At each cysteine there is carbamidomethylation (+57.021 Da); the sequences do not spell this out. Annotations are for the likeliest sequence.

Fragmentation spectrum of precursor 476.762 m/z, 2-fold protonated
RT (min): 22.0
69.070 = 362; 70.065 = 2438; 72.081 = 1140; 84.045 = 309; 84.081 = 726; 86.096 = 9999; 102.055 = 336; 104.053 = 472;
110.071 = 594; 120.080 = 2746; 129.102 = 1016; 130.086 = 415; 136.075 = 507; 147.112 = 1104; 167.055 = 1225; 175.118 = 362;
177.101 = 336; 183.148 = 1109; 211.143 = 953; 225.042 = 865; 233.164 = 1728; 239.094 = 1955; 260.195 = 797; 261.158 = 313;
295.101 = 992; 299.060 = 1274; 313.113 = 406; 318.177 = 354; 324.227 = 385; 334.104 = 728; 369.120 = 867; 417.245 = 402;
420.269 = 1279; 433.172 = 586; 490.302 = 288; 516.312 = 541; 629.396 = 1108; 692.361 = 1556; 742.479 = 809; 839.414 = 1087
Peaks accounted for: 147.11 [y1]; 260.20 [y2]; 490.30 [y4]; 692.36 [y6]; 261.16 [b2]; 129.10 [y1-H2O]; 130.09 [y1-NH3]; 233.16 [a2]; 334.10 [int. SDM]; 433.17 [int. SDMV]; 72.08 [Imm-V]; 84.08 [Imm-K-NH3]; 86.10 [Imm-L/I]; 104.05 [Imm-M]; 120.08 [Imm-F]
Peptide call: IFSDMVLK
Match confidence: 0.95
PTMs: none
Calculated monoisotopic mass: 951.5099 Da
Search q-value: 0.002
Measured neutral mass: 951.509 Da
Order taken from the database: I1-F2, S3-D4, M5-V6
Further peaks fit a co-eluting peptide: IPLLVVGNK (2+), giving 211.14 [b2]; 318.18 [y3]; 324.23 [b3]; 417.25 [y4]; 516.31 [y5]; 629.40 [y6]; 742.48 [y7]

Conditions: The sample material stems from Canis lupus lupus. Conditions of this sample: material: periodontal ligament stem cells. Protein digestion was performed with trypsin. Measured on Q Exactive.